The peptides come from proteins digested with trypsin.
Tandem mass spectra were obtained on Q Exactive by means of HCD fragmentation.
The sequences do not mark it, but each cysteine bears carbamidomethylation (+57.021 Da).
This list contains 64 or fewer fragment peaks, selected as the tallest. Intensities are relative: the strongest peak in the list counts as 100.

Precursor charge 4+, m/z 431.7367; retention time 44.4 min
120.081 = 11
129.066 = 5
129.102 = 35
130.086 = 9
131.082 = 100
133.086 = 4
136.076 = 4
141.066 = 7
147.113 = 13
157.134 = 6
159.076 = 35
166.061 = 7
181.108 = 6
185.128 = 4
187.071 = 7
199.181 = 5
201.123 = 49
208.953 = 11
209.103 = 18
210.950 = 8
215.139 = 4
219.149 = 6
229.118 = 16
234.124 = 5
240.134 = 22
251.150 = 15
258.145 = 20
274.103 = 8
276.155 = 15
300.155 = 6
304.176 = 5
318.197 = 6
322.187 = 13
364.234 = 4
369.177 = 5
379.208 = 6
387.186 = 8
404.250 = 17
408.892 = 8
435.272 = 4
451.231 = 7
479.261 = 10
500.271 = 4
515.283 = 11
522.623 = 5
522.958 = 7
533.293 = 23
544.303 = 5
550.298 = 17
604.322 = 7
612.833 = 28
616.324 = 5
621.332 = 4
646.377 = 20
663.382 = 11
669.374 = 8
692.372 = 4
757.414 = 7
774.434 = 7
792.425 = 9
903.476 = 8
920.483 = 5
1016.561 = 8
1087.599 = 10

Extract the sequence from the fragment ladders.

A precursor at m/z 431.7367 with charge 4+ means a neutral mass of 1722.918 Da.

y-ion series, C-terminus onward, starting at 19.018 (water plus a proton):
y1 147.113: +128.095 = K
y2 276.155: +129.042 = E
y3 404.250: +128.095 = K
y4 533.293: +129.043 = E
y5 646.377: +113.084 = L/I
y6 774.434: +128.057 = Q
y7 903.476: +129.042 = E
y8 1016.561: +113.085 = L/I
y9 1087.599: +71.038 = A
Taking the last y ion from MH+ leaves 636.33 = a gap (residues unknown)

b ladder, starting at 1.007 for a proton, read from the N-terminus:
b2 159.076: +158.069 = a gap, perhaps A + S, or G + T
b3 274.103: +115.027 = D
b4 387.186: +113.083 = L/I
b5 500.271: +113.085 = L/I

Across the two ladders, b 500.271 to the complement of y 1087.599: 137.06 = H

So far the sequence reads <gap 158.069>DLLHALEQLEKEK, with masses in place of the unread parts. Read L as L or I.

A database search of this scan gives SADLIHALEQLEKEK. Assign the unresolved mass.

The gap of 158.069 is SA, calculated 158.069.
Calculated mass 1722.915 Da; observed 1722.918 Da.

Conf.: 99%
Matched peaks:
- 129.10: y1-H2O
- 130.09: y1-NH3
- 131.08: a2
- 141.07: b2-H2O
- 147.11: y1
- 157.13: internal AL-CO
- 159.08: b2
- 181.11: internal HA-CO
- 185.13: internal AL
- 187.07: internal AD
- 201.12: internal DL-CO
- 209.10: internal HA
- 229.12: internal DL
- 251.15: internal IH
- 258.15: y2-H2O
- 274.10: b3
- 276.16: y2
- 300.16: internal ADL
- 322.19: internal IHA
- 364.23: internal LIH
- 369.18: b4-H2O
- 379.21: y6-NH3 2+
- 387.19: b4
- 404.25: y3
- 408.89: y10 3+
- 435.27: internal LIHA
- 451.23: internal HALE
- 479.26: internal DLIH
- 500.27: b5
- 515.28: y4-H2O
- 522.62: y13 3+
- 522.96: y13 3+ M+1
- 533.29: y4
- 544.30: y9 2+
- 604.32: y10-NH3 2+
- 612.83: y10 2+
- 646.38: y5
- 669.37: y11 2+
- 757.41: y6-NH3
- 774.43: y6
- 903.48: y7
- 1016.56: y8
- 1087.60: y9